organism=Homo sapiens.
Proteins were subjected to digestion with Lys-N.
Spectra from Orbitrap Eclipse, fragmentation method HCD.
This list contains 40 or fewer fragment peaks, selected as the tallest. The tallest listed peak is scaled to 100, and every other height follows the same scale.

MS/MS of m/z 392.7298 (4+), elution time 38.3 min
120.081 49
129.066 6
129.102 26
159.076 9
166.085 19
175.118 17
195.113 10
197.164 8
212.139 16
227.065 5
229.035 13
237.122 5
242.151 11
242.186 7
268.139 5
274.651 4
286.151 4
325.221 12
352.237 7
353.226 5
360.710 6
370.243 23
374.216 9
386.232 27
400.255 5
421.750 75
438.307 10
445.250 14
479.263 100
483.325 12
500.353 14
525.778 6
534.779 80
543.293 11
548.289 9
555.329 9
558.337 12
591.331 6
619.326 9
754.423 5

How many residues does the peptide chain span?
A total of 14 residues.

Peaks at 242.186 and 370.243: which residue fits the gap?
The gap is 128.057, which matches glutamine (Q), residue mass 128.059.

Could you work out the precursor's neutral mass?
1566.890 Da, which is the difference m/z − 1.00728 multiplied by 4.

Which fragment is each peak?
m/z 175.118: y1
m/z 374.216: y3
m/z 445.250: y4
m/z 558.337: y5
m/z 386.232: y7²⁺
m/z 421.750: y8²⁺
m/z 479.263: y9²⁺
m/z 543.293: y10²⁺
m/z 242.186: b2
m/z 370.243: b3
m/z 483.325: b4
m/z 286.151: y2-NH3
m/z 754.423: y7-NH3
m/z 534.779: y10-NH3²⁺
m/z 352.237: b3-H2O
m/z 129.066: internal AG
m/z 242.151: internal IQ

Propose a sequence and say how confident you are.
* KIQLQDAGRIAAQR: confident, 99%

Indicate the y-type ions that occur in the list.
y1, y3, y4, y5, y7, y8, y9 and y10.

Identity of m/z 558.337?
Peak m/z 558.337 -> y5: the last 5 residues (IAAQR), charge 1+.